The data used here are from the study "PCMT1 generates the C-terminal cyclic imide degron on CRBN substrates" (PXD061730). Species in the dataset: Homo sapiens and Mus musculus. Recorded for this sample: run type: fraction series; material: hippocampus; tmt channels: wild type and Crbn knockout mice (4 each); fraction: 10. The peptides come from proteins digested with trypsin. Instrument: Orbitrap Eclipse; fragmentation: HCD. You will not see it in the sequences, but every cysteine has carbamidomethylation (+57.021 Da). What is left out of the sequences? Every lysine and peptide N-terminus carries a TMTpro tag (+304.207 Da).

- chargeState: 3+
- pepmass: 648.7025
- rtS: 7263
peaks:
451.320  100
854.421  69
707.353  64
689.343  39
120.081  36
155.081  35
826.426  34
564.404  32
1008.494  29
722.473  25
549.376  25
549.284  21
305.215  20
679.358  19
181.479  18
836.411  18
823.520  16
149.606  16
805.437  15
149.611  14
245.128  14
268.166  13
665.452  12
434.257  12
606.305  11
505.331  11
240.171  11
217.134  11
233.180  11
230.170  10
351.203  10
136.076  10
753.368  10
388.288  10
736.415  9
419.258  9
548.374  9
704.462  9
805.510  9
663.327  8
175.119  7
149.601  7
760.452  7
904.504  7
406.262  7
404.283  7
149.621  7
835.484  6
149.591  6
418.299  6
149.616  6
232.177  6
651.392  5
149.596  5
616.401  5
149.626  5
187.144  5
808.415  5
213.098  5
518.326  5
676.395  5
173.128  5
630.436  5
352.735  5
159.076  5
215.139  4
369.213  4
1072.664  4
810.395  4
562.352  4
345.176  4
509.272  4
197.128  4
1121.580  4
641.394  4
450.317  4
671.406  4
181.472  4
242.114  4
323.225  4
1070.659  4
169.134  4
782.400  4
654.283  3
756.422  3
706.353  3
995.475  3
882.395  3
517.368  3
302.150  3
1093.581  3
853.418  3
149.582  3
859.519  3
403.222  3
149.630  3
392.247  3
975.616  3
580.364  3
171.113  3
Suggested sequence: EDGTFPGLTGTLK
Match probability: 99%
Modifications: only the fixed ones; Theoretical neutral mass: 1943.0861 Da; Error: -0.2 ppm; Share of listed intensity explained: 63%; Cleavages seen: 11 of 12; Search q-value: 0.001; Residues whose order the peaks leave open: P6-G7
Fragment matches:
451.320,y1
854.421,b5
707.353,b4
689.343,b4-18
120.081,F immonium
155.081,internal PG
826.426,a5
564.404,y2
1008.494,b7
722.473,y4
549.284,b2
305.215,cleaved tag
679.358,a4
836.411,b5-18
823.520,y5
245.128,internal FP
268.166,internal PGL
665.452,y3
434.257,b1
606.305,b3
217.134,internal FP-28
704.462,y4-18
805.510,y5-18
406.262,a1
187.144,internal LT-28
352.735,y4-18^2
159.076,internal GT
215.139,internal LT
369.213,internal PGLT
1072.664,y8-18
197.128,internal LT-18
1121.580,b8
302.150,internal FPG
1093.581,a8
975.616,y7-18
171.113,internal GL